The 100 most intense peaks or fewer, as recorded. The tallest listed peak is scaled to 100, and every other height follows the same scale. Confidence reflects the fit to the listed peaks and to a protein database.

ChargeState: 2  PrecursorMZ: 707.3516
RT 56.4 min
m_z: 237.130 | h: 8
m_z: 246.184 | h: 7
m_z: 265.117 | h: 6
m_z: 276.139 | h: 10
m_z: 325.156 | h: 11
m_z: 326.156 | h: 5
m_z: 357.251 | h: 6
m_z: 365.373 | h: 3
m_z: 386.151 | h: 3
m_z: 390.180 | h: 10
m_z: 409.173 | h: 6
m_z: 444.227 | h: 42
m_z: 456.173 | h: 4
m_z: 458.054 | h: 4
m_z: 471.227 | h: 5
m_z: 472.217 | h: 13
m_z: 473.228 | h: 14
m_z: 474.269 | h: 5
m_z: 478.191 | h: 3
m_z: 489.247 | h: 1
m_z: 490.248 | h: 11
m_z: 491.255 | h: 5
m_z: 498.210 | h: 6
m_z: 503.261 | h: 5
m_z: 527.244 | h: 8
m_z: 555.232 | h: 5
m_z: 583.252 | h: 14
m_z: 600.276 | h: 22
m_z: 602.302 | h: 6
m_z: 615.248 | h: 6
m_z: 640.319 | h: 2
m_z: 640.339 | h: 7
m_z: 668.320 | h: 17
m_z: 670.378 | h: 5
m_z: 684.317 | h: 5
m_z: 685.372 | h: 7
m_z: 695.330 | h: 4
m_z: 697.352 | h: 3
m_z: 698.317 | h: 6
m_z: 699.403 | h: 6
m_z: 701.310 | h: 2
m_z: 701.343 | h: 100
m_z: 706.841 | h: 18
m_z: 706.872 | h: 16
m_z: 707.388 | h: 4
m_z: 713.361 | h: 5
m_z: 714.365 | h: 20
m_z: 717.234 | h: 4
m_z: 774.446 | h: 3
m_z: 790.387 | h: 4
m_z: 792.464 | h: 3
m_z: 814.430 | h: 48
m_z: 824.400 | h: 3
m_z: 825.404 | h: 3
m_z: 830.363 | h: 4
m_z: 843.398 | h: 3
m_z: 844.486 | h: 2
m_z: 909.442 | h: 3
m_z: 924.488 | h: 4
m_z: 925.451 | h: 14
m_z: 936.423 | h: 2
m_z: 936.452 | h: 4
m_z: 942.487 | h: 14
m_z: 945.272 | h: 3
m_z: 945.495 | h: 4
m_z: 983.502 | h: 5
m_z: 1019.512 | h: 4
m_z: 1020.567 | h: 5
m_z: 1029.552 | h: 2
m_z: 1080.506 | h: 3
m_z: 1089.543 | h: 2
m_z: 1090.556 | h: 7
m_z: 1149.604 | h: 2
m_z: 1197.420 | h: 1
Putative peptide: [Gln->pyro-Glu]-QVNFQLPNEDVK (confidence 0.99)
PTMs: cyclisation to pyroglutamate on the N-terminus; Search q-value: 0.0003; Measured neutral mass: 1412.689 Da; Order taken from the database: Q1-V2, P7-N8, E9-D10, V11-K12
Marked peaks:
ion	m/z
y2	246.184
int PNED	456.173
b4	472.217
y4-NH3	473.228
int VNFQ	489.247
y4	490.248
y4 13C	491.255
int NFQL	503.261
b5-NH3	583.252
b5	600.276
y10^2	602.302
y6-NH3	684.317
y6	701.343
b6	713.361
y7	814.430
y8-H2O	924.488
y8-NH3	925.451
y8	942.487
y9	1089.543

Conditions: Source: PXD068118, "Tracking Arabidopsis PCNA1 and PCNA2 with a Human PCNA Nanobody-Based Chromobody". Material from Arabidopsis thaliana was analysed. The study tests whether a human PCNA nanobody-based chromobody can track the two Arabidopsis PCNA isoforms, and whether AtPCNA1 and AtPCNA2 form a complex. Flower buds from plants expressing PCNA1-TagRFP and from wild-type Col-0 controls were cross-linked and immunoprecipitated with RFP-Trap beads, and the co-purified proteins were identified by mass spectrometry. Buds cross-linked with formaldehyde, nuclear extract sonicated, RFP-Trap magnetic agarose immunoprecipitation, Laemmli elution, methanol precipitation, DTT/iodoacetamide, trypsin digestion; nanoElute 2 with Aurora 25 cm C18 column, 70-min gradient, timsTOF Pro 2 DDA. Experimental condition: material: flower buds; genotype: pPCNA1-PCNA1-TagRFP expressing; treatment: pull-down with RFP-Trap; extract: formaldehyde cross-linked RFP-Trap immunoprecipitate. The sample was digested using trypsin. Run on timsTOF Pro 2.